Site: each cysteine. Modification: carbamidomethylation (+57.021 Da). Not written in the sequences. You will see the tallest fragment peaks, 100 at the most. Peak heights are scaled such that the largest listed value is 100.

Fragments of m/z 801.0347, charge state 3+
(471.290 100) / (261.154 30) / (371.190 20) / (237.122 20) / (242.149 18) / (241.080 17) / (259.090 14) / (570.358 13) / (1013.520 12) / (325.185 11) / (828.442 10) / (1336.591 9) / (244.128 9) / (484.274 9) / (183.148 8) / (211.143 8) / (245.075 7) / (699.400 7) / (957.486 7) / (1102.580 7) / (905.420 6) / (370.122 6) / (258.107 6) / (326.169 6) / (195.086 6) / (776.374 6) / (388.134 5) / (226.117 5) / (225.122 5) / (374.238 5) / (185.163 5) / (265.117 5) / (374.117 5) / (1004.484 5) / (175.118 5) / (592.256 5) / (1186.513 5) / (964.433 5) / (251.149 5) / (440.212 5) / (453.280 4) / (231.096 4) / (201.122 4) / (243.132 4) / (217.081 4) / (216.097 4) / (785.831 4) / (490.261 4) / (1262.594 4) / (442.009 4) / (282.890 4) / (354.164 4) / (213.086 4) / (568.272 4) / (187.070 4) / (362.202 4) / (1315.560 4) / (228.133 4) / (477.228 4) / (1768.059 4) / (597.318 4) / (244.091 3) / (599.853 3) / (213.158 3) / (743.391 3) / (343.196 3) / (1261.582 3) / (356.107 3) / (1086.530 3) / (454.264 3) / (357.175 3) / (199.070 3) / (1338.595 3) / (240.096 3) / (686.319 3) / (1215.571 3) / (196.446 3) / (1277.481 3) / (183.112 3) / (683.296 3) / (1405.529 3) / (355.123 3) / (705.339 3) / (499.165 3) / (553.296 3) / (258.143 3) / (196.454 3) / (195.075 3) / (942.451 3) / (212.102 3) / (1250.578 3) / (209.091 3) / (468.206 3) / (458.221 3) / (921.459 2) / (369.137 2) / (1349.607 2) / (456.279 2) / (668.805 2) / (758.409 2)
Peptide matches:
1. LQELSQGGEEDEEEEEVPINK, 0.99
Mods: none | Elemental formula: C99H157N25O44 | Calculated mass: 2400.0816 Da | Mass error: +0.3 ppm | Matched intensity: 65% | Bonds covered: 13 of 20 | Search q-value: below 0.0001 | Organism: Sparus aurata | Residues the ladder does not order: L1-Q2, S5-E9, E10-D11, N20-K21
Peak labels: 183.11 -> int. LS-H2O, 183.15 -> int. PI-CO, 187.07 -> int. GE, 201.12 -> int. LS, 211.14 -> int. PI, 216.10 -> int. SQ, 217.08 -> int. ED-CO, 225.12 -> b2-NH3+, 228.13 -> int. IN, 231.10 -> int. EE-CO, 240.10 -> int. QE-H2O, 241.08 -> int. EE-H2O, 242.15 -> b2+, 243.13 -> int. EL, 244.09 -> int. GGE, 244.13 -> y2-NH3+, 245.08 -> int. ED, 258.11 -> int. QE, 259.09 -> int. EE, 261.15 -> y2+, 325.19 -> int. PIN, 326.17 -> int. EVP, 343.20 -> a3+, 354.16 -> b3-NH3+, 356.11 -> int. EED-H2O, 370.12 -> int. EEE-H2O, 371.19 -> b3+, 374.12 -> int. EED, 374.24 -> y3+, 388.13 -> int. EEE, 453.28 -> y4-H2O+, 454.26 -> y4-NH3+, 456.28 -> a4+, 458.22 -> int. QELS, 471.29 -> y4+, 484.27 -> b4+, 553.30 -> b5-H2O+, 570.36 -> y5+, 699.40 -> y6+, 785.83 -> y13-H2O++, 828.44 -> y7+, 942.45 -> b9+, 957.49 -> y8+, 1086.53 -> y9+, 1186.51 -> b11+, 1215.57 -> y10+, 1315.56 -> b12+

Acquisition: The biological source of the sample is Sparus aurata. Sample conditions: material: skin mucus; treatment: repeated net-handling. The protein sample was treated with trypsin for digestion. Instrument = Q Exactive.